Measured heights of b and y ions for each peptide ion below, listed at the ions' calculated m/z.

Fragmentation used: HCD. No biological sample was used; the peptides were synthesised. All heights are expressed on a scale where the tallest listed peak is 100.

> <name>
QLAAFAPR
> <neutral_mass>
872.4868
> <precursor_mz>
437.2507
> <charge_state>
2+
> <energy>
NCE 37
m/z | int | ion
--- | --- | ---
175.12 | 27 | y1
242.15 | 8 | b2
245.64 | 2 | y4++
272.17 | 38 | y2
281.16 | 1 | y5++
313.19 | 5 | b3
343.21 | 43 | y3
490.28 | 67 | y4
561.31 | 52 | y5
632.35 | 100 | y6
745.44 | 9 | y7

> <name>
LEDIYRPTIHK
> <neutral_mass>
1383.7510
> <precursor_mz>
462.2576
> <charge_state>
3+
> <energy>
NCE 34
m/z | int | ion
--- | --- | ---
147.11 | 87 | y1
243.13 | 59 | b2
284.17 | 85 | y2
358.16 | 25 | b3
376.23 | 5 | y6++
397.26 | 6 | y3
457.76 | 22 | y7++
514.31 | 39 | y8++
571.82 | 100 | y9++
595.36 | 27 | y5
636.34 | 90 | y10++
751.46 | 6 | y6
790.41 | 2 | b6
914.52 | 25 | y7
988.51 | 81 | b8
1027.60 | 4 | y8
1142.63 | 2 | y9

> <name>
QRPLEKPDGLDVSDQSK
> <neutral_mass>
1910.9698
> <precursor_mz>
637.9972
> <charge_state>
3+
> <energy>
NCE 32
m/z | int | ion
--- | --- | ---
147.11 | 23 | y1
234.14 | 39 | y2
285.17 | 42 | b2
362.20 | 26 | y3
425.25 | 13 | b7++
477.23 | 10 | y4
482.76 | 35 | b8++
495.30 | 16 | b4
511.27 | 10 | b9++
564.26 | 45 | y5
567.82 | 10 | b10++
580.78 | 65 | y11++
624.35 | 77 | b5
625.33 | 71 | b11++
644.82 | 10 | y12++
663.33 | 45 | y6
674.86 | 13 | b12++
718.38 | 10 | b13++
752.44 | 100 | b6
775.89 | 35 | b14++
778.36 | 61 | y7
814.41 | 13 | y15++
839.92 | 6 | b15++
883.44 | 3 | b16++
891.44 | 10 | y8
892.46 | 6 | y16++
948.46 | 42 | y9
964.52 | 6 | b8
1063.49 | 26 | y10
1160.54 | 29 | y11

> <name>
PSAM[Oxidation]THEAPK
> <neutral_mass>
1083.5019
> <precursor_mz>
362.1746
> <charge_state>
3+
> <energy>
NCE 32
m/z | int | ion
--- | --- | ---
147.11 | 52 | y1
185.09 | 19 | b2
244.17 | 100 | y2
256.13 | 10 | b3
291.16 | 19 | y5++
315.20 | 35 | y3
321.14 | 28 | b6++
341.68 | 17 | y6++
385.66 | 74 | b7++
403.16 | 6 | b4
415.20 | 23 | y7++
421.18 | 25 | b8++
444.25 | 28 | y4
450.72 | 10 | y8++
494.23 | 12 | y9++
504.21 | 8 | b5
581.30 | 28 | y5
641.27 | 8 | b6
682.35 | 35 | y6
829.39 | 12 | y7
841.35 | 6 | b8

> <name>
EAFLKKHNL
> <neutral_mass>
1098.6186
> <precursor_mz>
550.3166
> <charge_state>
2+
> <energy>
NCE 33
m/z | int | ion
--- | --- | ---
132.10 | 4 | y1
201.09 | 81 | b2
246.14 | 36 | y2
320.20 | 8 | y5++
348.16 | 59 | b3
376.74 | 20 | y6++
383.20 | 81 | y3
427.75 | 15 | b7++
450.28 | 84 | y7++
461.24 | 5 | b4
484.77 | 92 | b8++
485.80 | 45 | y8++
511.30 | 51 | y4
589.33 | 3 | b5
639.39 | 100 | y5
717.43 | 14 | b6
752.48 | 61 | y6
854.49 | 5 | b7
899.55 | 41 | y7
968.53 | 5 | b8
970.58 | 3 | y8

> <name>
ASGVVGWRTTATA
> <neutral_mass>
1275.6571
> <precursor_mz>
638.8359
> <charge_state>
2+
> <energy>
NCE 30
m/z | int | ion
--- | --- | ---
159.08 | 8 | b2
191.10 | 23 | y2
216.10 | 12 | b3
315.17 | 45 | b4
414.23 | 10 | b5
464.24 | 2 | y5
471.26 | 4 | b6
481.76 | 4 | y9++
594.31 | 6 | b12++
603.32 | 32 | y12++
620.34 | 11 | y6
806.42 | 22 | y7
813.44 | 4 | b8
863.44 | 100 | y8
962.51 | 89 | y9
1015.53 | 3 | b10
1086.57 | 16 | b11
1118.60 | 10 | y11

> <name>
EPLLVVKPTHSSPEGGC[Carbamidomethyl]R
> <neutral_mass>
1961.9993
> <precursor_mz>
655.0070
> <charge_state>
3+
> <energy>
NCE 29
m/z | int | ion
--- | --- | ---
175.12 | 4 | y1
227.10 | 9 | b2
338.15 | 26 | y6++
340.19 | 8 | b3
381.66 | 4 | y7++
449.19 | 19 | y4
453.27 | 11 | b4
493.71 | 13 | y9++
544.23 | 4 | y10++
552.34 | 6 | b5
557.83 | 2 | b10++
578.24 | 6 | y5
592.76 | 70 | y11++
656.81 | 62 | y12++
675.29 | 87 | y6
706.34 | 100 | y13++
755.88 | 89 | y14++
762.32 | 36 | y7
812.42 | 42 | y15++
849.35 | 53 | y8
868.96 | 21 | y16++
986.41 | 8 | y9
1087.46 | 2 | y10
1184.51 | 32 | y11

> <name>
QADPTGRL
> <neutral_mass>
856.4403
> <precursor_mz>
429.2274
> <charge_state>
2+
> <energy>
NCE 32
m/z | int | ion
--- | --- | ---
132.10 | 7 | y1
200.10 | 5 | b2
272.17 | 31 | y5++
315.13 | 2 | b3
345.22 | 16 | y3
363.68 | 22 | b7++
446.27 | 27 | y4
543.32 | 100 | y5
658.35 | 17 | y6
729.39 | 7 | y7

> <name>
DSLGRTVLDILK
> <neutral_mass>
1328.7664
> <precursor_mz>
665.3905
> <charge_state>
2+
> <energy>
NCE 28
m/z | int | ion
--- | --- | ---
147.11 | 53 | y1
203.07 | 2 | b2
260.20 | 44 | y2
316.15 | 1 | b3
373.28 | 47 | y3
479.25 | 19 | b9++
488.31 | 8 | y4
507.82 | 2 | y9++
529.27 | 3 | b5
535.80 | 11 | b10++
564.36 | 4 | y10++
592.34 | 1 | b11++
601.39 | 4 | y5
607.88 | 70 | y11++
700.46 | 1 | y6
729.39 | 7 | b7
801.51 | 4 | y7
842.47 | 11 | b8
957.50 | 100 | b9
1014.63 | 2 | y9
1070.58 | 64 | b10
1183.67 | 53 | b11

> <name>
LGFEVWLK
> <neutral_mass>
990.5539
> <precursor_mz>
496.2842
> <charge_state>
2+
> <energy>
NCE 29
m/z | int | ion
--- | --- | ---
147.11 | 16 | y1
171.11 | 20 | b2
260.20 | 9 | y2
318.18 | 2 | b3
411.23 | 11 | y6++
446.28 | 15 | y3
545.34 | 25 | y4
674.39 | 25 | y5
732.37 | 3 | b6
821.46 | 43 | y6
878.48 | 100 | y7